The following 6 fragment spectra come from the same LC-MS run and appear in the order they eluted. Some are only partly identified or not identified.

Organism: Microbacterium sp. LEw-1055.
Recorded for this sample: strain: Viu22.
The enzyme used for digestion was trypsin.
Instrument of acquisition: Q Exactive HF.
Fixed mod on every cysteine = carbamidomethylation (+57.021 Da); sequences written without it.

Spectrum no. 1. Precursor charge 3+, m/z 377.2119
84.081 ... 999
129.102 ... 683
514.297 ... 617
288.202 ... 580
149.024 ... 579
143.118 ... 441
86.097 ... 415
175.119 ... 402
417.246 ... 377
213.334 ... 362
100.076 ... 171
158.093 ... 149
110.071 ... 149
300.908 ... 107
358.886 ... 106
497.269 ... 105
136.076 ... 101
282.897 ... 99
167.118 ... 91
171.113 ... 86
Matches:
  AVKDTTPELR, 0.99
Molecular formula: C48H84N14O17
Share of listed intensity explained: 63%
Backbone bonds with an ion: 5 of 9
Precursor neutral mass: 1128.614 Da
Fragment assignments:
84.081 ... 999 (immonium K-17)
129.102 ... 683 (?)
514.297 ... 617 (y4)
288.202 ... 580 (y2)
149.024 ... 579 (?)
143.118 ... 441 (a2)
86.097 ... 415 (immonium L/I)
175.119 ... 402 (y1)
417.246 ... 377 (y3)
213.334 ... 362 (?)
100.076 ... 171 (?)
158.093 ... 149 (y1-17)
110.071 ... 149 (?)
300.908 ... 107 (?)
358.886 ... 106 (?)
497.269 ... 105 (b5-18)
136.076 ... 101 (?)
282.897 ... 99 (?)
167.118 ... 91 (?)
171.113 ... 86 (b2)

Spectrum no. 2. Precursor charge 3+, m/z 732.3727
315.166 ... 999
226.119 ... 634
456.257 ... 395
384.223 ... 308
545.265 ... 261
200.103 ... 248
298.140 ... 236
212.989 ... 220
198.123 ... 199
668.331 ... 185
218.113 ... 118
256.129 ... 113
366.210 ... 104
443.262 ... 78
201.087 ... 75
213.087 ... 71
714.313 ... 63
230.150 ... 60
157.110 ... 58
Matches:
  RTTADADARIDPDVPGTKPQA, 0.60
Precursor neutral mass: 2194.096 Da
Fragment assignments:
315.166 ... 999 (y3)
226.119 ... 634 (internal PQ)
456.257 ... 395 (internal DARI)
384.223 ... 308 (internal PGTK)
545.265 ... 261 (b5)
200.103 ... 248 (y2-18)
298.140 ... 236 (y3-17)
212.989 ... 220 (?)
198.123 ... 199 (internal PQ-28)
668.331 ... 185 (?)
218.113 ... 118 (y2)
256.129 ... 113 (internal PGT)
366.210 ... 104 (?)
443.262 ... 78 (y4)
201.087 ... 75 (y2-17)
213.087 ... 71 (internal DP)
714.313 ... 63 (b7-17)
230.150 ... 60 (internal TK)
157.110 ... 58 (?)

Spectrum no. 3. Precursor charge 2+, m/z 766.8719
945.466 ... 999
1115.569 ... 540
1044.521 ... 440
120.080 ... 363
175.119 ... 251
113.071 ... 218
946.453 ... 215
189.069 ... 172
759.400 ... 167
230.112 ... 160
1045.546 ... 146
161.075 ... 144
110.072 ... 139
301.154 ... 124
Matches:
  GMTQAVGEAEEIAAR, 0.90
Molecular formula: C62H105N19O24S
Share of listed intensity explained: 60%
Backbone bonds with an ion: 5 of 14
Precursor neutral mass: 1531.729 Da
Fragment assignments:
945.466 ... 999 (y9)
1115.569 ... 540 (y11)
1044.521 ... 440 (?)
120.080 ... 363 (?)
175.119 ... 251 (y1)
113.071 ... 218 (?)
946.453 ... 215 (?)
189.069 ... 172 (b2)
759.400 ... 167 (y7)
230.112 ... 160 (internal TQ)
1045.546 ... 146 (?)
161.075 ... 144 (a2)
110.072 ... 139 (?)
301.154 ... 124 (?)

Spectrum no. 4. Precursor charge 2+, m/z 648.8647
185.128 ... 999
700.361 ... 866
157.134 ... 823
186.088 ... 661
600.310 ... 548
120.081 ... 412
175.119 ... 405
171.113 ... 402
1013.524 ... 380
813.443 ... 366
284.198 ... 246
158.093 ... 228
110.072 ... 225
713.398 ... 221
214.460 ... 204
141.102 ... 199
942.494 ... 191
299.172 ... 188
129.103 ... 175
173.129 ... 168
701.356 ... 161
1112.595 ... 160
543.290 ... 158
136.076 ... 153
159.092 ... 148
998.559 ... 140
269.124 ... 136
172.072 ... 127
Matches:
  ALVAELPEAVER, 0.99
Molecular formula: C57H97N15O19
Share of listed intensity explained: 56%
Backbone bonds with an ion: 6 of 11
Precursor neutral mass: 1295.715 Da
Fragment assignments:
185.128 ... 999 (b2)
700.361 ... 866 (y6)
157.134 ... 823 (a2)
186.088 ... 661 (?)
600.310 ... 548 (?)
120.081 ... 412 (?)
175.119 ... 405 (y1)
171.113 ... 402 (internal VA)
1013.524 ... 380 (y9)
813.443 ... 366 (y7)
284.198 ... 246 (b3)
158.093 ... 228 (y1-17)
110.072 ... 225 (?)
713.398 ... 221 (?)
214.460 ... 204 (?)
141.102 ... 199 (?)
942.494 ... 191 (y8)
299.172 ... 188 (?)
129.103 ... 175 (?)
173.129 ... 168 (?)
701.356 ... 161 (?)
1112.595 ... 160 (y10)
543.290 ... 158 (?)
136.076 ... 153 (?)
159.092 ... 148 (?)
998.559 ... 140 (?)
269.124 ... 136 (?)
172.072 ... 127 (?)

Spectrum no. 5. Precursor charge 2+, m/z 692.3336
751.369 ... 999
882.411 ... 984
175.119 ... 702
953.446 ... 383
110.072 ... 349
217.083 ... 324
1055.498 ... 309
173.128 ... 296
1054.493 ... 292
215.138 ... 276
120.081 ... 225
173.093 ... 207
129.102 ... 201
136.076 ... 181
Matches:
  DTLTAMGGYLGER, 0.99
Molecular formula: C58H94N16O21S
Share of listed intensity explained: 81%
Backbone bonds with an ion: 6 of 12
Precursor neutral mass: 1382.653 Da
Fragment assignments:
751.369 ... 999 (y7)
882.411 ... 984 (y8)
175.119 ... 702 (y1)
953.446 ... 383 (y9)
110.072 ... 349 (?)
217.083 ... 324 (b2)
1055.498 ... 309 (y10 iso1)
173.128 ... 296 (?)
1054.493 ... 292 (y10)
215.138 ... 276 (internal TL)
120.081 ... 225 (?)
173.093 ... 207 (internal TA)
129.102 ... 201 (?)
136.076 ... 181 (immonium Y)

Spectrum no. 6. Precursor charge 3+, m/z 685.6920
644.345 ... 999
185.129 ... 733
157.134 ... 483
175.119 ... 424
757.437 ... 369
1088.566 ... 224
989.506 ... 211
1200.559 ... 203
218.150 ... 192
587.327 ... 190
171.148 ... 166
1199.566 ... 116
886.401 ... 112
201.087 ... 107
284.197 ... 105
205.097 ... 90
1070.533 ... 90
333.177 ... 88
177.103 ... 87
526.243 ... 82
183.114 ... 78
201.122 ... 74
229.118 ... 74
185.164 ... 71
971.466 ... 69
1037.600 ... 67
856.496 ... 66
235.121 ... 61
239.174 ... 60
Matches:
  VEASHTGGFLAEVLGGGQAVR, 0.90
Molecular formula: C89H143N27O29
Share of listed intensity explained: 70%
Backbone bonds with an ion: 8 of 20
Precursor neutral mass: 2054.054 Da
Fragment assignments:
644.345 ... 999 (y7)
185.129 ... 733 (internal LA)
157.134 ... 483 (internal LA-28)
175.119 ... 424 (y1)
757.437 ... 369 (y8)
1088.566 ... 224 (?)
989.506 ... 211 (?)
1200.559 ... 203 (?)
218.150 ... 192 (?)
587.327 ... 190 (y6)
171.148 ... 166 (?)
1199.566 ... 116 (b12)
886.401 ... 112 (b9)
201.087 ... 107 (internal EA)
284.197 ... 105 (?)
205.097 ... 90 (internal GF)
1070.533 ... 90 (b11)
333.177 ... 88 (?)
177.103 ... 87 (internal GF-28)
526.243 ... 82 (?)
183.114 ... 78 (?)
201.122 ... 74 (a2)
229.118 ... 74 (b2)
185.164 ... 71 (?)
971.466 ... 69 (?)
1037.600 ... 67 (?)
856.496 ... 66 (y9)
235.121 ... 61 (?)
239.174 ... 60 (?)